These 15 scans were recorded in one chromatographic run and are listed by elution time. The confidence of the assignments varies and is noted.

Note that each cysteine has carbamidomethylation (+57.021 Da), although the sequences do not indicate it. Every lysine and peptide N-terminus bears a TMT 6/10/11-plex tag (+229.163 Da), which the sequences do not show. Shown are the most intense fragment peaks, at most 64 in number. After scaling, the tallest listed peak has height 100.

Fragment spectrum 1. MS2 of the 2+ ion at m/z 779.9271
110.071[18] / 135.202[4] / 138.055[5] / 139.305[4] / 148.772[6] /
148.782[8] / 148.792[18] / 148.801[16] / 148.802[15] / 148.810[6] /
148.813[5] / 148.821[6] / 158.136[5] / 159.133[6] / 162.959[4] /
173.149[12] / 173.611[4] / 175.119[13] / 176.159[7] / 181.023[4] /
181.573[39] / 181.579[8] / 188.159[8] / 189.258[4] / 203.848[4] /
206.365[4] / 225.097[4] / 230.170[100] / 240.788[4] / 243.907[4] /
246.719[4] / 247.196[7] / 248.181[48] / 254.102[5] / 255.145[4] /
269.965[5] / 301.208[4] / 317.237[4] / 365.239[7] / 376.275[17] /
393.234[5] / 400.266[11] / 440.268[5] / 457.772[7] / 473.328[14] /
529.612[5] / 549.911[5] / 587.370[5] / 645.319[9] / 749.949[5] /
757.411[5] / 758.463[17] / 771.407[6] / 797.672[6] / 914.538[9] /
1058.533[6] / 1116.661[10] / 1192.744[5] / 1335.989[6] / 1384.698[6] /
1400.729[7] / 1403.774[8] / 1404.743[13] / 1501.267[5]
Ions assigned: y1+ +K 376.275; y2+ +P 473.328; y3+ +N 587.370; y6+ +GNR 914.538; y6++ 457.772; b1+ +Y 393.234; b3+ +HD 645.319; a1+ 365.239; parent-NH3++ 771.407; immonium H 110.071; tag ion 230.170
Suggested sequence: YHDGNRNPK, 0.60

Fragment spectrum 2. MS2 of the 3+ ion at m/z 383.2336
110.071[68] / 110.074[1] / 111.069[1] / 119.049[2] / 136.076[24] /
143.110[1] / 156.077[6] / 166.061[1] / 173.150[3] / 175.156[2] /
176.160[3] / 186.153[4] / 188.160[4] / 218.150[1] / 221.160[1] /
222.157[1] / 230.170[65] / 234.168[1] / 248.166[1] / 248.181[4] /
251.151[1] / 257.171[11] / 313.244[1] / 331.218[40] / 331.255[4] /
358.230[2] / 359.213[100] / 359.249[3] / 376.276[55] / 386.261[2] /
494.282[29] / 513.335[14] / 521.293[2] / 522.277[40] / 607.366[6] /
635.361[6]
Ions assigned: nothing assigned
Suggested sequence: unidentified

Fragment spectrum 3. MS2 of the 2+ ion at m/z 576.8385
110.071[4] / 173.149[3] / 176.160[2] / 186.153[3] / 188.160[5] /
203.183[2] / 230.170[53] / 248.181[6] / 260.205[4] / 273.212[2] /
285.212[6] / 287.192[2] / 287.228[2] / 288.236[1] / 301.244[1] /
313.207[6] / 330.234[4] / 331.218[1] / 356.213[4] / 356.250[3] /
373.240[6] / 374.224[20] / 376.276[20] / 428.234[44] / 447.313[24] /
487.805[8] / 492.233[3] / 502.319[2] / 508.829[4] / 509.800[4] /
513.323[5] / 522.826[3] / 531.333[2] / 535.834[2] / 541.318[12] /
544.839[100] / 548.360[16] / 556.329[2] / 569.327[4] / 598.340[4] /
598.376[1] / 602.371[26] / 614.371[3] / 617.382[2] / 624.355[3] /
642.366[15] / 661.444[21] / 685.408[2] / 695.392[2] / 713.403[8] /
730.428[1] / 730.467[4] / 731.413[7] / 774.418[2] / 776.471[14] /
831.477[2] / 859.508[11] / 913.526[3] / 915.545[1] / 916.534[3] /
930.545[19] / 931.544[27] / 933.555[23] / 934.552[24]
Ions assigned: nothing assigned
Suggested sequence: no reliable match

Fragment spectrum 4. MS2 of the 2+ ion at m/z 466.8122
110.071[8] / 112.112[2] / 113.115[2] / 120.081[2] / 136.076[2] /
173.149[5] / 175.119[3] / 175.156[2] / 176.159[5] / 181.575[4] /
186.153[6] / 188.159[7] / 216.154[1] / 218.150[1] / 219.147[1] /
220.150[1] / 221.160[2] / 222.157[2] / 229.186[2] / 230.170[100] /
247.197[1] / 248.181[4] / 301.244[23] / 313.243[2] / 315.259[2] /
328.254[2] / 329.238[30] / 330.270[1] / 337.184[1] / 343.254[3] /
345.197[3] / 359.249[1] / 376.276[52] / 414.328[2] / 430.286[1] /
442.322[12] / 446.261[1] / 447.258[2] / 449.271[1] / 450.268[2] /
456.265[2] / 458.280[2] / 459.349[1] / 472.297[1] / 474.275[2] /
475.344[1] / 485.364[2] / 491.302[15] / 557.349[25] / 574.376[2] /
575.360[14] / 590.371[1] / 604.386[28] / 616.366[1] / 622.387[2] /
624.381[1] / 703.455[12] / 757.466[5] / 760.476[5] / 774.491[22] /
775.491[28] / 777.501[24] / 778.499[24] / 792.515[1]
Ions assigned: nothing assigned
Suggested sequence: unknown

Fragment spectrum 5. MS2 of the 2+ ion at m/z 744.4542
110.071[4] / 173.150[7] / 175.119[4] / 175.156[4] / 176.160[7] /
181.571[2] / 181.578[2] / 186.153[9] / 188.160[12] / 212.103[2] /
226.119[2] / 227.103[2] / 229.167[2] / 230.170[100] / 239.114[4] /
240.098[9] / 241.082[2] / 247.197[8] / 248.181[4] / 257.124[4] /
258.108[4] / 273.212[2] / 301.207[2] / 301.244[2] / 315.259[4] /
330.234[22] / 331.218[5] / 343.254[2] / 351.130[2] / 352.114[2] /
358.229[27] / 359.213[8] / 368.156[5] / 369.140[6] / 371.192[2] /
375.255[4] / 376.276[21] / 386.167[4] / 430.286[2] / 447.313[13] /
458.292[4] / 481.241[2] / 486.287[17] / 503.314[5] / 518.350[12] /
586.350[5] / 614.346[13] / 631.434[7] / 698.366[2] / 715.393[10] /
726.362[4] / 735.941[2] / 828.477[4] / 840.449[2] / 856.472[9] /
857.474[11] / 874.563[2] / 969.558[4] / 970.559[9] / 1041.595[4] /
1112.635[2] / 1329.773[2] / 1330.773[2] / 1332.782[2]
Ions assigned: nothing assigned
Suggested sequence: unassigned

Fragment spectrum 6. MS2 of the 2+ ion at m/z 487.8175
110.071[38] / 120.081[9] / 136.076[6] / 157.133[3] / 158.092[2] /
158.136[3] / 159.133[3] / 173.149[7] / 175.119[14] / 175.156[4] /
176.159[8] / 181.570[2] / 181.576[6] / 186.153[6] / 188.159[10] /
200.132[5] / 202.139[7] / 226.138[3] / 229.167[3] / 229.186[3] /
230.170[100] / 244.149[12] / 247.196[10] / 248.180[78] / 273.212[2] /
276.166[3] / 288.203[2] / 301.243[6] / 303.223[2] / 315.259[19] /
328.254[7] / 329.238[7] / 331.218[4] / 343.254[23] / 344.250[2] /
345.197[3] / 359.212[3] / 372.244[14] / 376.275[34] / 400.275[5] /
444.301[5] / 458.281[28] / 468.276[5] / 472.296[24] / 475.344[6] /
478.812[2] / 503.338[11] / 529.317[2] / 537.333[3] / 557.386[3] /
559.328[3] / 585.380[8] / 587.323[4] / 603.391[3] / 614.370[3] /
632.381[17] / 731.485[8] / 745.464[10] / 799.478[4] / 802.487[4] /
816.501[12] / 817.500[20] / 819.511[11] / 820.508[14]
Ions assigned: nothing assigned
Suggested sequence: none found

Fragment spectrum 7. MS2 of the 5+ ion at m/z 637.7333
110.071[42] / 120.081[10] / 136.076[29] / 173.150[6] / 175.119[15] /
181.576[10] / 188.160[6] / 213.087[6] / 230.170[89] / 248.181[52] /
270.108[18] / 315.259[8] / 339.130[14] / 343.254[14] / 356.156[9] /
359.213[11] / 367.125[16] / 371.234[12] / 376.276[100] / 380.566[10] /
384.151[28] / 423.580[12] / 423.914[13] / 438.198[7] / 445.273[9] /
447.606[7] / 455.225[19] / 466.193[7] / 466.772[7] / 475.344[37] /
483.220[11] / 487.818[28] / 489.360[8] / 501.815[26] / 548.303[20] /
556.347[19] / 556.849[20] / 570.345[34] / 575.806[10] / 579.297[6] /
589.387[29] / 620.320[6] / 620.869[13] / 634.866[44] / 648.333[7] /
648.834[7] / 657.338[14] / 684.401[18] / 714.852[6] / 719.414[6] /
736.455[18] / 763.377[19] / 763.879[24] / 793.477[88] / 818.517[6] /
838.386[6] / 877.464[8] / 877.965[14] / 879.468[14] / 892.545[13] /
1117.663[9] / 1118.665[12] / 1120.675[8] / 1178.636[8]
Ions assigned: nothing assigned
Suggested sequence: unknown

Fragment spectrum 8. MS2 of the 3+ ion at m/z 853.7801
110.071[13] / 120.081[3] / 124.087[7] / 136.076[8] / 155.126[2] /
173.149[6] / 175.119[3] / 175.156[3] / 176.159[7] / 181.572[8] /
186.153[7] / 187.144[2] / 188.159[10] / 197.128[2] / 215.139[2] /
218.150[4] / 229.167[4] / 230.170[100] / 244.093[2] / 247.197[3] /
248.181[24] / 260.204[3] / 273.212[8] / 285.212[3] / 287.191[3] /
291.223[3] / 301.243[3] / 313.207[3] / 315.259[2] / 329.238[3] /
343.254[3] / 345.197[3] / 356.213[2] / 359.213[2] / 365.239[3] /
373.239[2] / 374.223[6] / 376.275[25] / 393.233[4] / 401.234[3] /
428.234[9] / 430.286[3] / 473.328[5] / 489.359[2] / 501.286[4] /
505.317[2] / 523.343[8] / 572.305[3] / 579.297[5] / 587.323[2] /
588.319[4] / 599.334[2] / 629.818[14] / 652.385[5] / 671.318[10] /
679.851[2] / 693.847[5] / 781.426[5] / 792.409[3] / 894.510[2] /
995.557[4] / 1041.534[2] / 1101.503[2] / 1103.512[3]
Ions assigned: nothing assigned
Suggested sequence: no peptide assigned

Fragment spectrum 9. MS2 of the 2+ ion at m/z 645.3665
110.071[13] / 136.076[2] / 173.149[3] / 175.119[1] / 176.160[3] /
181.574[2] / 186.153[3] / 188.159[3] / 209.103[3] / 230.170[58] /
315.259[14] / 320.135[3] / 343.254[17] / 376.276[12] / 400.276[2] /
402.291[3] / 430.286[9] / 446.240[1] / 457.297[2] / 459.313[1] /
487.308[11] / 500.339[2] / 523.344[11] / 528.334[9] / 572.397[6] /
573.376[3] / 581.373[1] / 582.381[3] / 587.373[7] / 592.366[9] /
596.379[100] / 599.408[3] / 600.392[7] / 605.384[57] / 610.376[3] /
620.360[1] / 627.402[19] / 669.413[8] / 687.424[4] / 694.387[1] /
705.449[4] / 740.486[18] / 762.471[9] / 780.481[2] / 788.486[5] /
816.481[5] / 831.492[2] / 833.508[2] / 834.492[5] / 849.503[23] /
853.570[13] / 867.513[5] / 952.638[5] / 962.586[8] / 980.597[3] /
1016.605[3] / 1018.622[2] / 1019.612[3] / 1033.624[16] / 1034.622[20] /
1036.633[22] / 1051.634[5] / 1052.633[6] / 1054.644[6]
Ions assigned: nothing assigned
Suggested sequence: no peptide assigned

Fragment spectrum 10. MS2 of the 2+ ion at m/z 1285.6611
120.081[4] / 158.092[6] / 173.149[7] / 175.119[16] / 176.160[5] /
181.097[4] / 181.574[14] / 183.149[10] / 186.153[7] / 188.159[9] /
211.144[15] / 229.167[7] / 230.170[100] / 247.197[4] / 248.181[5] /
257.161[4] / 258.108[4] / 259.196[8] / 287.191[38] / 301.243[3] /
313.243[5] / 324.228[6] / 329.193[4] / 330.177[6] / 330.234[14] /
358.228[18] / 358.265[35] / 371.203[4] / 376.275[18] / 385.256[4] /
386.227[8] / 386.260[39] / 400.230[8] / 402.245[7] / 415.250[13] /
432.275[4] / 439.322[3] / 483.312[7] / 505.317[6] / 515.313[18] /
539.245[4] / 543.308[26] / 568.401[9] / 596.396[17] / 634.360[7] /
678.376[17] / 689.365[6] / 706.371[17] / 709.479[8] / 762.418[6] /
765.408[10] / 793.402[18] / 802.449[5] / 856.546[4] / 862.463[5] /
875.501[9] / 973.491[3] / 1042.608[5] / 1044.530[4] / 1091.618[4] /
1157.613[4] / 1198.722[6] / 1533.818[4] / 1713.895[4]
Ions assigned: nothing assigned
Suggested sequence: unidentified
Seems to contain ions of: GVPIIFADELDDSKPPPSSSM[+15.9949]PLILQEEK, 3+, precursor 1286.04. Ions: y1+ 376.275; b2+ 386.260; b3+ 483.312; y2+ 505.317; b4+ 596.396; y3+ 634.360; b5+ 709.479; y4+ 762.418; b6+ 856.546; y5+ 875.501; b8+ 1042.608; y8+ 1198.722

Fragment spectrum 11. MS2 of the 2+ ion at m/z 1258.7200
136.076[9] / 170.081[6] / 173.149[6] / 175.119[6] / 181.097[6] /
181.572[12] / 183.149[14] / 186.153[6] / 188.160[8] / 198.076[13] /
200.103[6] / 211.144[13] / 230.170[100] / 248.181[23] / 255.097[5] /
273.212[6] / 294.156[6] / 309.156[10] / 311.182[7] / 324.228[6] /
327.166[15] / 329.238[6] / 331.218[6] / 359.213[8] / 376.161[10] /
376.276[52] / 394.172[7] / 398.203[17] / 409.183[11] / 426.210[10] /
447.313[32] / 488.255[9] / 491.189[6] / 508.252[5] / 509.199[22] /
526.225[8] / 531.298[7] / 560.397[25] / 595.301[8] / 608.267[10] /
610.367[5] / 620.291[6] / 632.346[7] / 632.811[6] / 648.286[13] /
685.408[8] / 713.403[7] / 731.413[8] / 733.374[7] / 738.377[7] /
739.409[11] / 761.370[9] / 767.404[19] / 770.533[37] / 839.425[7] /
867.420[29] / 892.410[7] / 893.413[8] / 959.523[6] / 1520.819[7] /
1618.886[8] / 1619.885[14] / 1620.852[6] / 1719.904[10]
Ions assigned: nothing assigned
Suggested sequence: unknown

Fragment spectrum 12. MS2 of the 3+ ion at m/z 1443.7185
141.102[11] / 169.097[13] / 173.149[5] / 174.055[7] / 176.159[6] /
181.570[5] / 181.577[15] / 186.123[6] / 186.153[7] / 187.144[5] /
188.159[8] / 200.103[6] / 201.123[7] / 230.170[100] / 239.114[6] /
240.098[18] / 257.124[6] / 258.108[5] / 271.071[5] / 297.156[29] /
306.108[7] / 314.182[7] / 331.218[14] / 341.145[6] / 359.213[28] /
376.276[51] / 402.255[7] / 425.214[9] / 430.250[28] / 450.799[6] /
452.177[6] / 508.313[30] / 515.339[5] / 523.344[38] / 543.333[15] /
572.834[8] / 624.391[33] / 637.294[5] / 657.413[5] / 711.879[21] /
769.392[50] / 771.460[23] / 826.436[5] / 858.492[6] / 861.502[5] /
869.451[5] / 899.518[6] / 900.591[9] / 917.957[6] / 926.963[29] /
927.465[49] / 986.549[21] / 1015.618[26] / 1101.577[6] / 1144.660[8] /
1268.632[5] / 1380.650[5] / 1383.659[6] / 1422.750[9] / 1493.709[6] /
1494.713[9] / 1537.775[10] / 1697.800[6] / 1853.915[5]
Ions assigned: nothing assigned
Suggested sequence: unknown

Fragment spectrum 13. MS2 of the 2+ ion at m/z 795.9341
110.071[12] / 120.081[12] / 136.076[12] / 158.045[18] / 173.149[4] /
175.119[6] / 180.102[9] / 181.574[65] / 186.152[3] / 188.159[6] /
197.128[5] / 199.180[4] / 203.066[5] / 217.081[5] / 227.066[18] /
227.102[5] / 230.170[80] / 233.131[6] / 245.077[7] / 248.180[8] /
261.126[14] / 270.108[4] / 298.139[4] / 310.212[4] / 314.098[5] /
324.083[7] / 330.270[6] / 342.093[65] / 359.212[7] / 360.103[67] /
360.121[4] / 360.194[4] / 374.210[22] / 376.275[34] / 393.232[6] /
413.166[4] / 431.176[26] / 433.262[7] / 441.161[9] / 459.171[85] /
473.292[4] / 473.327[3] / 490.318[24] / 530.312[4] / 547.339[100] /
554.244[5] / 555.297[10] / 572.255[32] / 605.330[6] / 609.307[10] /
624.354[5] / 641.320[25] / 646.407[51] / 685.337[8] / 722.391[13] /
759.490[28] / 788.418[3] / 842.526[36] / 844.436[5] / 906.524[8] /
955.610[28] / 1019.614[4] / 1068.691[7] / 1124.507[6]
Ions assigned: nothing assigned
Suggested sequence: no peptide assigned

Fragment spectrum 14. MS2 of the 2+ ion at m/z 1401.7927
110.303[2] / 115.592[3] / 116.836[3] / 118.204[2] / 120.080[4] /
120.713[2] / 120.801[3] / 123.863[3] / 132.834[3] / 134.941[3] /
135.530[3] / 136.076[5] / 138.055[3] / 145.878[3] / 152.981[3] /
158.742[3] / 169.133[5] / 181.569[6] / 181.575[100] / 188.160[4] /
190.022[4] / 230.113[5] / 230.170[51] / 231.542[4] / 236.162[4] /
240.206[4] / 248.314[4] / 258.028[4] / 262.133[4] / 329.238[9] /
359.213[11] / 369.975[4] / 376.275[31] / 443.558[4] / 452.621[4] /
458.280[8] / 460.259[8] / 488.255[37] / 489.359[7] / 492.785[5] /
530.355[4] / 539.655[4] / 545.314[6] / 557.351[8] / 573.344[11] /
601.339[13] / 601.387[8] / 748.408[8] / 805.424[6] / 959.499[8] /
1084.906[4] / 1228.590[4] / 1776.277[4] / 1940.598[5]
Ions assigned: y1+ +K 376.275; y2+ +I 489.359; b1+ +E 359.213; b2+ +E 488.255; b3+ +I 601.339; b4+ +F 748.408; b5+ +G 805.424; a2+ 460.259; a3+ 573.344; immonium F 120.080; tag ion 230.170
Suggested sequence: EEIFGPVLVVLETETLDEAIK, 0.85
Share of listed intensity explained: 40%
Bonds covered: 7 of 20
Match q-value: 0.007
Taxon: Mus musculus

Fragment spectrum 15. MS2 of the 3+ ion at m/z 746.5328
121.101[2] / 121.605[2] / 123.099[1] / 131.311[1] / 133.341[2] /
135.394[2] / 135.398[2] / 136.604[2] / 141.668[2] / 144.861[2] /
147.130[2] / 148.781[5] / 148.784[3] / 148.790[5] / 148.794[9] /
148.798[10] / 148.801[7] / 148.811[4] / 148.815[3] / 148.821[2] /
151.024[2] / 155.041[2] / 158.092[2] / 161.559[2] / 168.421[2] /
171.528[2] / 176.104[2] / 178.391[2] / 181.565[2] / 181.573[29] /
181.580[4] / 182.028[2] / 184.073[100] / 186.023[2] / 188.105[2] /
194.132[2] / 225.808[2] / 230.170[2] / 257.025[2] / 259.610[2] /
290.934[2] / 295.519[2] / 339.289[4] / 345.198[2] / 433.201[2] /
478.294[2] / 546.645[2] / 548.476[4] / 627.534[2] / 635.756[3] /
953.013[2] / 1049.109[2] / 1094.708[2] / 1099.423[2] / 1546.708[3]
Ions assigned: nothing assigned
Suggested sequence: no confident match

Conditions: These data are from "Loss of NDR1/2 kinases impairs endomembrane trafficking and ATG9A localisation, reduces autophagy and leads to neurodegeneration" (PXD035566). In terms of species, the sample is from Mus musculus. Sample conditions: strain: C57BL/6J background; material: hippocampus; time: postnatal day 20; extract: total proteome (phospho-enrichment flow-through), high-pH reversed-phase fraction; tmt mix: 5 control and 5 Ndr1/2 double knockout hippocampi; fraction: high-pH fraction 4. Peptides were produced with trypsin as the protease. Instrument and fragmentation method: Orbitrap Eclipse, HCD.